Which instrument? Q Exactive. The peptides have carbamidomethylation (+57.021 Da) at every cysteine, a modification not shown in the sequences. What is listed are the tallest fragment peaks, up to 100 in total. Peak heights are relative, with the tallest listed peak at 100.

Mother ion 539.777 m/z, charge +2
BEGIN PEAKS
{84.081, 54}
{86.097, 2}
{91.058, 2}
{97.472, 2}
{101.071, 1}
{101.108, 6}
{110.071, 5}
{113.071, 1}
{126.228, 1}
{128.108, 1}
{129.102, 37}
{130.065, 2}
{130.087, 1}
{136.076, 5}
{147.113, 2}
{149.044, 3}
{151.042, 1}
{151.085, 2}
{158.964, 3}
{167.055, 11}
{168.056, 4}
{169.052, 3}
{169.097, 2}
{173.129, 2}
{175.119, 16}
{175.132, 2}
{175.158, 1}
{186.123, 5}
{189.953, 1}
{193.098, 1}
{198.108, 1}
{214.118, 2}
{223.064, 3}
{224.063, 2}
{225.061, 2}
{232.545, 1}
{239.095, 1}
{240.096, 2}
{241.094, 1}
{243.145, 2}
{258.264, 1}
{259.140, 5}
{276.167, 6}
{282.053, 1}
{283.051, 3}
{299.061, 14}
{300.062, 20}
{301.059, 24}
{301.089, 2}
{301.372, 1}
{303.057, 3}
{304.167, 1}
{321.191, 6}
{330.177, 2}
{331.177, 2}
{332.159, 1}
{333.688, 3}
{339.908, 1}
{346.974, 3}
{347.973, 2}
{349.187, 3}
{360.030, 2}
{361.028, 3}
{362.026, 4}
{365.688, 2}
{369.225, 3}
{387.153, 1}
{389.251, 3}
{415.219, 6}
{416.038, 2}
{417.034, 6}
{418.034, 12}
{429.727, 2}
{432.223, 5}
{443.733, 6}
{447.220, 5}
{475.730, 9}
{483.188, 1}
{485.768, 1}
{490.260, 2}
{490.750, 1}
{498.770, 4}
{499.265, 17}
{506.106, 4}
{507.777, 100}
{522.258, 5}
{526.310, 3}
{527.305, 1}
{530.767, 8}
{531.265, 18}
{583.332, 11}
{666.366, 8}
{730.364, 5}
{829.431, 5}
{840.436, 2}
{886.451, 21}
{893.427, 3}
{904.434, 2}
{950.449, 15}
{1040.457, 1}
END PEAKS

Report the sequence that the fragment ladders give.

Given a precursor m/z of 539.777 and a charge of 2+, the neutral mass equals 1077.539 Da.

Beginning at water plus a proton (19.018), read the y ions from the C-terminus:
y1 175.119: +156.101 = R
y2 276.167: +101.048 = T
y3 389.251: +113.084 = L/I
y4 526.310: +137.059 = H
y5 583.332: +57.022 = G
y6 730.364: +147.032 = M(+15.99)
y7 893.427: +163.063 = Y
y8 950.449: +57.022 = G
The gap from the last y ion to the whole peptide (MH+) is 128.10, which corresponds to K

b ions, from the N-terminus, starting at a proton (1.007):
b2 186.123: +185.116 = a mass that would fit G + K
b3 349.187: +163.064 = Y
b(n) 904.434: +555.247 = a gap, left open
Difference between MH+ less water and the last b ion: 156.10 = R

The match is the peptide KGYM[Oxidation]GHLTR. Its calculated mass is 1077.539 Da. The steps do not tell L from I, so the letters chosen there are not shown by the ladders.

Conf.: 99%
Interpreted peaks: precursor-CH4SO 2+ (507.777), Imm-K-NH3 (84.081), y8-CH4SO (886.451), precursor-NH3 2+ (531.265), y1 (175.119), y8 (950.449), y5 (583.332), y8 2+ (475.730), y6-CH4SO (666.366), precursor-H2O 2+ (530.767), y8-CH4SO 2+ (443.733), a3 (321.191), y2 (276.167), y7-CH4SO 2+ (415.219), a1 (101.108), b4-CH4SO (432.223), b2 (186.123), y7 2+ (447.220), y6 (730.364), Imm-H (110.071), Imm-Y (136.076), y7-CH4SO (829.431), y2-NH3 (259.140), y4 (526.310), b3 (349.187), y3 (389.251), y7 (893.427), y6-CH4SO 2+ (333.688), y6 2+ (365.688), b2-NH3 (169.097), b3-H2O (331.177), b8 (904.434), b8-CH4SO (840.436), Imm-L/I (86.097), y4 isotope (527.305), b3-NH3 (332.159)